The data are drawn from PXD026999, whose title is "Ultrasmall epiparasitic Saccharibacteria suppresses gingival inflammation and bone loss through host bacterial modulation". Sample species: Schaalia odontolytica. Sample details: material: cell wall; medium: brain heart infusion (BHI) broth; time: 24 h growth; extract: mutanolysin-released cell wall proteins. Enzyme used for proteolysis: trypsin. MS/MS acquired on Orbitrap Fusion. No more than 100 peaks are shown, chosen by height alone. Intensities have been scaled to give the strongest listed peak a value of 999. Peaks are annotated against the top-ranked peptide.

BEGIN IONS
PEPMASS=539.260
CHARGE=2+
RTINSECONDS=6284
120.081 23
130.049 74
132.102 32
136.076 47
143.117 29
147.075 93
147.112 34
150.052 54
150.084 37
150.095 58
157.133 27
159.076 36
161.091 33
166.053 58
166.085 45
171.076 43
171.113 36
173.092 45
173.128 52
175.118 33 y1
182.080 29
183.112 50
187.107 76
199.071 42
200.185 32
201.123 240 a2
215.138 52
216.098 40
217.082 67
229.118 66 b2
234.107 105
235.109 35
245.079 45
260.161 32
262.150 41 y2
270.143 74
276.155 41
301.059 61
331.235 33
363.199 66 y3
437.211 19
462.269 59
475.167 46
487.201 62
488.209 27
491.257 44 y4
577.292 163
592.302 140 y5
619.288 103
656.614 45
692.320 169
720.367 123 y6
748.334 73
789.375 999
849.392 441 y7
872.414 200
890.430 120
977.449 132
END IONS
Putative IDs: {"DLEQTQTSR": "high"}
PTMs: none; Theoretical neutral mass: 1076.5098 Da; Bonds covered: 7 of 8; Precursor neutral mass: 1076.505 Da; Cleavage: one end was not made by the enzyme; Order not fixed by the main ion series: D1-L2